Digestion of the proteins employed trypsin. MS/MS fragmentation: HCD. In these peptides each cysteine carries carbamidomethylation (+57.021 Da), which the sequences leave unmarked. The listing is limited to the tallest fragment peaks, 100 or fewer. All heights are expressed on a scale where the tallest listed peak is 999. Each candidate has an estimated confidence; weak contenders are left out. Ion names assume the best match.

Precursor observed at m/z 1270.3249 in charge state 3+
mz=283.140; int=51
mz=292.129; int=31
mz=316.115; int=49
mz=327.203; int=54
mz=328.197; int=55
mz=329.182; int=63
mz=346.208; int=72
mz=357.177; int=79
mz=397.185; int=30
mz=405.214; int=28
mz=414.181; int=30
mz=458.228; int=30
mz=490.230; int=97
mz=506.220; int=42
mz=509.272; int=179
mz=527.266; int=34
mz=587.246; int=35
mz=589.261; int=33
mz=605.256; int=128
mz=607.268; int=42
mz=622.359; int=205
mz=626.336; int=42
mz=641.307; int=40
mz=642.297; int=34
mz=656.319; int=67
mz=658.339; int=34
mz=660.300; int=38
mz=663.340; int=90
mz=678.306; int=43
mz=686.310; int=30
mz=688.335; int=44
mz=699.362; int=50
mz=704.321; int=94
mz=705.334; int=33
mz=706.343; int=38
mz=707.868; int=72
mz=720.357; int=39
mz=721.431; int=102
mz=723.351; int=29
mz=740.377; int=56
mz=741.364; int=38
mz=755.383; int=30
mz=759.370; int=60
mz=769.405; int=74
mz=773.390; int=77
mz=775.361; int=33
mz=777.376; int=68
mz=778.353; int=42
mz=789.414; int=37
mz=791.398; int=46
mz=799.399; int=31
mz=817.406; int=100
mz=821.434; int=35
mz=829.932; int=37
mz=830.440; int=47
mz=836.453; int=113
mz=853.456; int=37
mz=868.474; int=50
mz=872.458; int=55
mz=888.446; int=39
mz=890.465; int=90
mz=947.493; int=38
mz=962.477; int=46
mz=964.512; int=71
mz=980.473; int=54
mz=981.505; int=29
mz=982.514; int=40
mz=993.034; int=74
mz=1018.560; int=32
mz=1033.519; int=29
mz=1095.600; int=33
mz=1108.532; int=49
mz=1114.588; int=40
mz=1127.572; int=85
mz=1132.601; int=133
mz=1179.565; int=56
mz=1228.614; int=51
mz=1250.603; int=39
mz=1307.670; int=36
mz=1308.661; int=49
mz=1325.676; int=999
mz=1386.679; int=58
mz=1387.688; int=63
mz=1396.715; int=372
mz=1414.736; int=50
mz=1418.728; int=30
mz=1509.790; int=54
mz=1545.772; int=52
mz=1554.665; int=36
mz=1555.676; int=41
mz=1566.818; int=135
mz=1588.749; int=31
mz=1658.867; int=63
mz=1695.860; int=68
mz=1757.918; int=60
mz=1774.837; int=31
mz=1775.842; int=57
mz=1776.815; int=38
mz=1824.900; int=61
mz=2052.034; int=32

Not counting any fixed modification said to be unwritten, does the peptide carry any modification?
None.

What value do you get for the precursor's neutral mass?
Evaluating 3 × (m/z − 1.00728) gives 3807.953 Da.

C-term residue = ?
Lysine (K)

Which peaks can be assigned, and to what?
346.208 = y3 +QAK; 509.272 = y4 +Y; 622.359 = y5 +L; 721.431 = y6 +V; 836.453 = y7 +D; 964.512 = y8 +Q; 1127.572 = y9 +Y; 1228.614 = y10 +T; 1325.676 = y11 +P; 663.340 = y11^2; 1396.715 = y12 +A; 1509.790 = y13 +L; 1566.818 = y14 +G; 1695.860 = y15 +E; 1824.900 = y16 +E; 2052.034 = y18 +NL; 357.177 = b4; 458.228 = b5 +T; 706.343 = b7 +FT; 777.376 = b8 +A; 890.465 = b9 +L; 1018.560 = b10 +K; 1132.601 = b11 +N; 1414.736 = b14 +PNA; 707.868 = b14^2; 1545.772 = b15 +M; 773.390 = b15^2; 1658.867 = b16 +L; 829.932 = b16^2; 1757.918 = b17 +V; 993.034 = b19^2 +NL; 328.197 = y3-H2O; 329.182 = y3-NH3; 947.493 = y8-NH3; 1307.670 = y11-H2O; 1308.661 = y11-NH3; 1387.688 = y25-NH3^2; 688.335 = b7-H2O; 759.370 = b8-H2O; 872.458 = b9-H2O; 1114.588 = b11-H2O; 699.362 = b14-NH3^2; 283.140 = int. PNA; 292.129 = int. YQ; 316.115 = int. EEG; 327.203 = int. LVN; 397.185 = int. NPNA; 405.214 = int. LYQ; 414.181 = int. PNAM; 490.230 = int. PTYQ; 527.266 = int. PNAML; 605.256 = int. PTYQD; 626.336 = int. PNAMLV; 704.321 = int. PTYQDV; 830.440 = b16^2 13C

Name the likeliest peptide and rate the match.
VAADTFTALKNPNAMLVNLEEGLAPTYQDVLYQAK
Confidence: confident
Also possible: none in contention

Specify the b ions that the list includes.
b4, b5, b7, b8, b9, b10, b11, b14, b15, b16, b17 and b19.

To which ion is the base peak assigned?
Peak m/z 1325.676 -> y11: the last 11 residues (PTYQDVLYQAK), charge 1+.

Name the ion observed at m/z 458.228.
The peak at m/z 458.228 comes from b5, that is, the first 5 residues (VAADT), charge 1+.

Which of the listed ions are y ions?
y3, y4, y5, y6, y7, y8, y9, y10, y11, y12, y13, y14, y15, y16 and y18.